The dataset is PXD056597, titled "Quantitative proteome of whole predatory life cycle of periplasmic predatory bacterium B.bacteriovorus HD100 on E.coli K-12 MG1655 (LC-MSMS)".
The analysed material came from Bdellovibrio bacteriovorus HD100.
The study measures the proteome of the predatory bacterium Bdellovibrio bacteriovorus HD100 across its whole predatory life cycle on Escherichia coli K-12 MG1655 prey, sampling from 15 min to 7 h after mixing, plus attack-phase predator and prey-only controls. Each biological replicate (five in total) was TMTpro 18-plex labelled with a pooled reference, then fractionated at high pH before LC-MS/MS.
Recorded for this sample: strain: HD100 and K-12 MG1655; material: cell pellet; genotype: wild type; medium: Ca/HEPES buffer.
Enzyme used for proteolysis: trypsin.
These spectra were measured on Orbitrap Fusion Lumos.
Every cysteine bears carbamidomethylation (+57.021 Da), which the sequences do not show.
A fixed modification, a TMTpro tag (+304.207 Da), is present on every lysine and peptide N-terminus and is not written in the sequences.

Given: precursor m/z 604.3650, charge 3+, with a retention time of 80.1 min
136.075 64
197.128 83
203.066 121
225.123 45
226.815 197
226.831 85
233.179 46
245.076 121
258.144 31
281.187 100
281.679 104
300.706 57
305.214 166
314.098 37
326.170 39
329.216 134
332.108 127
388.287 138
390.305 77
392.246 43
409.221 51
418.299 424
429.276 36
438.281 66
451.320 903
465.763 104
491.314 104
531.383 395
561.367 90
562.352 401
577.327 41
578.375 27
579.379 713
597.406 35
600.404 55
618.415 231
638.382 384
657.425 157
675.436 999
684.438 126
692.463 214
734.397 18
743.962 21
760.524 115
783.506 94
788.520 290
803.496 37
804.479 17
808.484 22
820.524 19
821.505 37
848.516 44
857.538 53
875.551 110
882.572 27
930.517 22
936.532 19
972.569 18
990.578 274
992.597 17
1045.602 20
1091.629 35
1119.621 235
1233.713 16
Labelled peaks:
* 203.066 = SD internal
* 245.076 = DE internal
* 258.144 = ISG internal
* 281.679 = y2-NH3^2
* 305.214 = intact tag
* 314.098 = SDE-H2O internal
* 332.108 = SDE internal
* 390.305 = a1
* 418.299 = b1
* 451.320 = y1
* 531.383 = b2
* 561.367 = y2-H2O
* 562.352 = y2-NH3
* 579.379 = y2
* 600.404 = b3-H2O
* 618.415 = b3
* 657.425 = b4-H2O
* 675.436 = b4
* 692.463 = y3
* 760.524 = a5
* 788.520 = b5
* 803.496 = y4-H2O
* 804.479 = y4-NH3
* 821.505 = y4
* 857.538 = b6-H2O
* 875.551 = b6
* 936.532 = y5
* 972.569 = b7-H2O
* 990.578 = b7
* 1091.629 = a8
* 1119.621 = b8
Peptide call: LISGLSDELQK, probability 0.99
Theoretical neutral mass: 1810.0697 Da | Precursor mass error: +1.9 ppm | Backbone bonds with an ion: 10 of 10 | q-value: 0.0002 | Source protein: Chromosome partitioning protein (parB, Q6MGM0) | Position in protein: 288-298 | Organism: Bdellovibrio bacteriovorus | Observed mass: 1810.073 Da